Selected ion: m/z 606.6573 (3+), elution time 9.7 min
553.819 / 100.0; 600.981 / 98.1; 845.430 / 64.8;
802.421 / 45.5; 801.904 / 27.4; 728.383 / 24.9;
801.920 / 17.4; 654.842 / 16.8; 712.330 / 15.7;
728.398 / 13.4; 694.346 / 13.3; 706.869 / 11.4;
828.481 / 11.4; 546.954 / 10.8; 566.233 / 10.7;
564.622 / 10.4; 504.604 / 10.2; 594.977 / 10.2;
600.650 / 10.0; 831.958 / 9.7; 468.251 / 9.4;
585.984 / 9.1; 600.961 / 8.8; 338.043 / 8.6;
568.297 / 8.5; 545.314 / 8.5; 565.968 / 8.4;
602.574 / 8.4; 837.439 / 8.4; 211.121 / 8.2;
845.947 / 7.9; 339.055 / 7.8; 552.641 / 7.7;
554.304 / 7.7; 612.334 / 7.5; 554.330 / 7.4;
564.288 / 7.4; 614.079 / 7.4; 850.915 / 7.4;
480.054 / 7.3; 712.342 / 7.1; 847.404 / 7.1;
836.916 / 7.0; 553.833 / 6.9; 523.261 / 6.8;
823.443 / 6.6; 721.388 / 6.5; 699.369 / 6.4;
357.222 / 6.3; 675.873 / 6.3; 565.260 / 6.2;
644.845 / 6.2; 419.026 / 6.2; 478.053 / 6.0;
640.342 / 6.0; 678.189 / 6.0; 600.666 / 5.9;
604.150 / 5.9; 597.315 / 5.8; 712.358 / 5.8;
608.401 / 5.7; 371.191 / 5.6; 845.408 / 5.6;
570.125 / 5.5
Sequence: KSFFSDKRTTTTRVGS
Estimated confidence: high
Other candidates: none found
Theoretical neutral mass: 1816.9432 Da
Mass error: +3.8 ppm
Share of listed intensity explained: 45%
Cleavages seen: 7 of 15
Species: Mus musculus
Measured neutral mass: 1816.950 Da
Labelled peaks:
| m/z | ion |
|---|---|
| 545.314 | y10-NH3²⁺ |
| 553.819 | y10²⁺ |
| 597.315 | b5 |
| 600.650 | parent-H2O³⁺ |
| 600.981 | parent-NH3³⁺ |
| 654.842 | y12²⁺ |
| 712.330 | b6 |
| 721.388 | y7 |
| 728.383 | y13²⁺ |
| 801.920 | y14²⁺ |
| 836.916 | y15-NH3²⁺ |
| 845.430 | y15²⁺ |

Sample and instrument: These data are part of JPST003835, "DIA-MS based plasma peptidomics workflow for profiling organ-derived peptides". The analysed material came from Mus musculus. Experimental condition: material: liver; extract: endogenous peptide extract. No enzymatic digestion preceded the measurement of these peptides. MS used: timsTOF HT.